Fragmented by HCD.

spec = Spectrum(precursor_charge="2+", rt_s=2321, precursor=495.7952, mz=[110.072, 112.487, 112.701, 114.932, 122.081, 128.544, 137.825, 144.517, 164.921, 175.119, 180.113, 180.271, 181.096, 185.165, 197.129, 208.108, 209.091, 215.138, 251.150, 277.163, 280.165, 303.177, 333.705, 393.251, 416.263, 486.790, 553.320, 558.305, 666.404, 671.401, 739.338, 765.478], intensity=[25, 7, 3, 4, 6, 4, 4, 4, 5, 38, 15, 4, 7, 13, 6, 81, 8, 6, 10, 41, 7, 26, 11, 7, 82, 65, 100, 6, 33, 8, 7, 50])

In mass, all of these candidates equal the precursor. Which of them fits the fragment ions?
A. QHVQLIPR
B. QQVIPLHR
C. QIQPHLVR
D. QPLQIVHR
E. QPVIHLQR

E - QPVIHLQR. Per candidate, the matched b and y ions number 1 for A, 1 for B, 1 for C, 2 for D and 8 for E.

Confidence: near certain
Fragment ions: 175.119 y1+, 303.177 y2+, 416.263 y3+, 553.320 y4+, 277.163 y4++, 666.404 y5+, 333.705 y5++, 765.478 y6+, 208.108 b2-H2O+, 209.091 b2-NH3+, 558.305 b5-NH3+, 486.790 parent-H2O++, 197.129 int(PV), 251.150 int(IH), 110.072 imm(H)